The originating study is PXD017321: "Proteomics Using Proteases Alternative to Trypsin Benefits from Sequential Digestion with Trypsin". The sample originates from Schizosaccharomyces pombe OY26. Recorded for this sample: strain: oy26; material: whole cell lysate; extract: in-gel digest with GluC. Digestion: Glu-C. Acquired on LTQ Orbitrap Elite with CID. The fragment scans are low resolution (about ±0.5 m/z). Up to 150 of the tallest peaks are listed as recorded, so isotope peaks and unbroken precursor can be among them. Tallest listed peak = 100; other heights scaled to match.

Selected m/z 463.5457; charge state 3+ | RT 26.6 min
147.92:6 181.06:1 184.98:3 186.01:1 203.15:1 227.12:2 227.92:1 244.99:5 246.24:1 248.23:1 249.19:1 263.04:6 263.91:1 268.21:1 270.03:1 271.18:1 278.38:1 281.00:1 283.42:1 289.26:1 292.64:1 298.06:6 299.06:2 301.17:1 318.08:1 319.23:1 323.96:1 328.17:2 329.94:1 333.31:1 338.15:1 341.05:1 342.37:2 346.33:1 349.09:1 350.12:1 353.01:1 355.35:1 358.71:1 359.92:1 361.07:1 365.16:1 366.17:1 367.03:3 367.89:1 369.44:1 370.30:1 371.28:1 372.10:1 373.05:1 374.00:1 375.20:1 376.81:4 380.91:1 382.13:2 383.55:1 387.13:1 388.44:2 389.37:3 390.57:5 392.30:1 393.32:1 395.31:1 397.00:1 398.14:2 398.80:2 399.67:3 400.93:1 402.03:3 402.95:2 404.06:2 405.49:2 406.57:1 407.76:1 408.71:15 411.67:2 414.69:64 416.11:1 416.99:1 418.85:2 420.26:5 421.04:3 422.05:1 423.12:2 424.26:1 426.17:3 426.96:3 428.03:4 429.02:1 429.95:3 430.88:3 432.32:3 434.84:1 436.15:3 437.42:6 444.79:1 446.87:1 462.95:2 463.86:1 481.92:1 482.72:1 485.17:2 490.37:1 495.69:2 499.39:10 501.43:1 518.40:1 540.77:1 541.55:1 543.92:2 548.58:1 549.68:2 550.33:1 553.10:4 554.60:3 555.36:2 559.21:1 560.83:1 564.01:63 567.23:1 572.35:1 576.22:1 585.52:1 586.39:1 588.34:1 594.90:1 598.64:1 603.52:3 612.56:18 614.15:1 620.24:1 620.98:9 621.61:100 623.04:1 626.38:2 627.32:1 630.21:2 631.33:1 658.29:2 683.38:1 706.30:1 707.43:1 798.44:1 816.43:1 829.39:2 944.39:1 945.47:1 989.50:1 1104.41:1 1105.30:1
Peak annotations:
- y1 +E, 147.92
- y2 +D, 263.04
- b2 +HC(cam), 298.06
- b3 +K, 426.17
- b7++, 420.26
- b9++ +SA, 499.39
- b10++ +E, 564.01
- b11++ +D, 621.61
- b11+++, 414.69
- y2-H2O, 244.99
- b11-H2O++, 612.56
- b11-H2O+++, 408.71
- a4, 485.17
Putative IDs:
* HC(cam)KSAVRSAEDE, 0.99
PTMs: carbamidomethylation on C2
Theoretical neutral mass: 1387.6150 Da
Matched intensity: 60%
Cleavages seen: 6 of 11
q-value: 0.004
Source protein: Meiotically up-regulated gene 64 protein (mug64, Q10253)
Residues: 227-238
Order not fixed by the main ion series: H1-C2, S4-R7, S8-A9